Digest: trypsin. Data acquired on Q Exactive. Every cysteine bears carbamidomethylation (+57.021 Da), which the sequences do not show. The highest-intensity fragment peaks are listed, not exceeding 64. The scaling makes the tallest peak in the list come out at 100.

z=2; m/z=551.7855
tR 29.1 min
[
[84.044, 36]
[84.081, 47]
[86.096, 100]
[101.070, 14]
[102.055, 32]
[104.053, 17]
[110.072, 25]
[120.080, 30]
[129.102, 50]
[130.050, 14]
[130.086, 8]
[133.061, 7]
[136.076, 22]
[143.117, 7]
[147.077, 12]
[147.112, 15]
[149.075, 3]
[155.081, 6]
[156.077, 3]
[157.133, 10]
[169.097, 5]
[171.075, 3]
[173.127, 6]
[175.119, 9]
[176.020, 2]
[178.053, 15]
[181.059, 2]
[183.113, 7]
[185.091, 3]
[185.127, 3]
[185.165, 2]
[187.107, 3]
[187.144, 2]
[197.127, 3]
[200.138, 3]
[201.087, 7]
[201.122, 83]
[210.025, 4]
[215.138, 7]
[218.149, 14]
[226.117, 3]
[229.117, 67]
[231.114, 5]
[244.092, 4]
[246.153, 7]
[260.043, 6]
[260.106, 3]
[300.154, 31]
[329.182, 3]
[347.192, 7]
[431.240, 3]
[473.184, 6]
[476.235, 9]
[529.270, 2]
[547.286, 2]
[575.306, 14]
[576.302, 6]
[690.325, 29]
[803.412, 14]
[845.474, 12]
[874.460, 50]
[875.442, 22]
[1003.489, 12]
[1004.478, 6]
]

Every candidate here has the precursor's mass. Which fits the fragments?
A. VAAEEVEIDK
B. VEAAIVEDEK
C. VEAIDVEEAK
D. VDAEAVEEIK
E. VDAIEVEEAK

Option C. Match counts for b and y ions: 2 for A, 6 for B, 11 for C, 2 for D and 6 for E.

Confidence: 99%
Interpreted peaks: imm E-H2O at 84.044; imm K-NH3 at 84.081; imm L/I at 86.096; imm E at 102.055; y1-H2O at 129.102; y1-NH3 at 130.086; y1 at 147.112; internal AI-CO at 157.133; internal AI at 185.127; y2-H2O at 200.138; internal EA at 201.087; a2 at 201.122; y2 at 218.149; b2 at 229.117; b3 at 300.154; y3-H2O at 329.182; y3 at 347.192; internal DVEE at 473.184; y4 at 476.235; y5 at 575.306; y6 at 690.325; y7 at 803.412; y8 at 874.460; y9 at 1003.489